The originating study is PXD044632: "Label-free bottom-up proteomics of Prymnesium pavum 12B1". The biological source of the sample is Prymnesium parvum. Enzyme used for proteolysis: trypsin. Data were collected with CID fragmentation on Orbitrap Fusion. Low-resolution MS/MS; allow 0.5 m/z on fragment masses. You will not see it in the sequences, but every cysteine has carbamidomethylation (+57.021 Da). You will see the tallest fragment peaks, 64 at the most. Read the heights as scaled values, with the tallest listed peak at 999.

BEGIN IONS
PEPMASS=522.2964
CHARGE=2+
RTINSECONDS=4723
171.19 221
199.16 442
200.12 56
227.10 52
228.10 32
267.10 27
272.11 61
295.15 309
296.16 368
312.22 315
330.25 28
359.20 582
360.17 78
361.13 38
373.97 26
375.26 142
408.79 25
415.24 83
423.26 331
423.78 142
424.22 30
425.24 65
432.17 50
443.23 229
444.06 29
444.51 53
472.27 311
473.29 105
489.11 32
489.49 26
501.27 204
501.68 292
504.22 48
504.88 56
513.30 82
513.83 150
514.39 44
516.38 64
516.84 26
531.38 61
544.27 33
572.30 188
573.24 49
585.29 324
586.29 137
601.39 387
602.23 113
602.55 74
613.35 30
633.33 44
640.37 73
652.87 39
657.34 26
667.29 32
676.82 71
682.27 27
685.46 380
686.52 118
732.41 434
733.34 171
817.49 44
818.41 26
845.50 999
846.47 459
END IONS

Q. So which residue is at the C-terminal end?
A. R = arginine.

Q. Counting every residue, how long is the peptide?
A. Its length is 9 residues.

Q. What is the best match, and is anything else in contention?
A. VVLMELPSR
ID confidence: firm

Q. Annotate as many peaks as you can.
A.
171.19 a2
199.16 b2
312.22 b3
359.20 y3
360.17 y3 isotope
415.24 a4
423.26 y7(2+)
425.24 b4-H2O
443.23 b4
444.06 b4 isotope
472.27 y4
473.29 y4 isotope
513.30 p-H2O(2+)
572.30 b5
573.24 b5 isotope
601.39 y5
602.23 y5 isotope
685.46 b6
686.52 b6 isotope
732.41 y6
733.34 y6 isotope
845.50 y7
846.47 y7 isotope

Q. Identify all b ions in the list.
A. b2, b3, b4, b5 and b6.

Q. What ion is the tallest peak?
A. That peak, m/z 845.50, is y7: the last 7 residues (LMELPSR), charge 1+.